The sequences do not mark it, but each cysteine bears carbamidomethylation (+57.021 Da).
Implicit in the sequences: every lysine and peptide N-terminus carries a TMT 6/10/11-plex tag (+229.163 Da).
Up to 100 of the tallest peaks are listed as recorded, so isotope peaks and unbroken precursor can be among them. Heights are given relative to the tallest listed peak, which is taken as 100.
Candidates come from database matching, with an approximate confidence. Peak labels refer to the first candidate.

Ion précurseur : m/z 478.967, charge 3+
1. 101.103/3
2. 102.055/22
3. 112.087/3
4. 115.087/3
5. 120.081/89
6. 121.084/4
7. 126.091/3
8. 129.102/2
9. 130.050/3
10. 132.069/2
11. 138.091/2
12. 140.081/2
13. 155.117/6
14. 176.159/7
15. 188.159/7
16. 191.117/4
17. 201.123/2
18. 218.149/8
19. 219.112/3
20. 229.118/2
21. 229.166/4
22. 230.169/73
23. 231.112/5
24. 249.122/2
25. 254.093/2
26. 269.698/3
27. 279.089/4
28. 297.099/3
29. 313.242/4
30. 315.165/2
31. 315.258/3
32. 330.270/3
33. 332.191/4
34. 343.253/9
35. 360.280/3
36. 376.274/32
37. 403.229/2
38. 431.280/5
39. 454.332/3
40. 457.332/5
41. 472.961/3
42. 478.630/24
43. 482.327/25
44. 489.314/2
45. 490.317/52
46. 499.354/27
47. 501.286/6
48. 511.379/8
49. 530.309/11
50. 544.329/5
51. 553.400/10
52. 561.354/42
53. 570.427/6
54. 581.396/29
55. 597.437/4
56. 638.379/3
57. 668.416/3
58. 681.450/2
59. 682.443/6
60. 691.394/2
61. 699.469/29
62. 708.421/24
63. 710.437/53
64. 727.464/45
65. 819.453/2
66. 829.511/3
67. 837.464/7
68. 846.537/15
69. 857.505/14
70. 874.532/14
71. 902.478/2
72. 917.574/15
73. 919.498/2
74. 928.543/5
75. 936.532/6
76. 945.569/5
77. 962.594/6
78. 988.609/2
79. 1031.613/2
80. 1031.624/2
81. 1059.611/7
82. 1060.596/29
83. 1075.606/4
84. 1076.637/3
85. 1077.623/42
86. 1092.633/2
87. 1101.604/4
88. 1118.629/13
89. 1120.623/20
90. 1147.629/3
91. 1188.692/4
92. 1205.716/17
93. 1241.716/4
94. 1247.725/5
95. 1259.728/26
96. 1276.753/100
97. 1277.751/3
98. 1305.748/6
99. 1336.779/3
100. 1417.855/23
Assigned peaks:
ion	m/z
y1	376.27
y2	490.32
y3	561.35
y4	708.42
y5	837.46
y6	936.53
y7	1092.63
b1	343.25
b2	499.35
b4	727.46
b5	874.53
b6	945.57
b7	1059.61
b7 2+	530.31
y3-NH3	544.33
y4-NH3	691.39
y5-H2O	819.45
y6-NH3	919.50
y7-NH3	1075.61
b2-NH3	482.33
b3-NH3	581.40
b4-NH3	710.44
b5-NH3	857.51
b6-NH3	928.54
a1	315.26
a3	570.43
a4	699.47
a5	846.54
a6	917.57
a7	1031.61
precursor-H2O 3+	472.96
internal-FA-CO	191.12
internal-VE-CO	201.12
internal-FA	219.11
internal-VE	229.12
imm. E	102.06
imm. R-NH3	112.09
imm. F	120.08
intact tag	230.17
imm. F 13C	121.08
Call: LRVEFANK
Match confidence: firm
Competing matches: none
Modifications: only the fixed ones
Formula: C60[13C]8H113N15[15N]2O16
Theoretical neutral mass: 1433.8760 Da
Intensity explained: 59%
Backbone bonds with an ion: 7 of 7

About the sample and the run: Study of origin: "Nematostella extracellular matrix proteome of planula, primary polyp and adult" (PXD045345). Species of origin: Nematostella vectensis. Sample conditions: material: decellularized mesoglea (extracellular matrix). Proteins were subjected to digestion with trypsin. Tandem mass spectra were obtained on Q Exactive.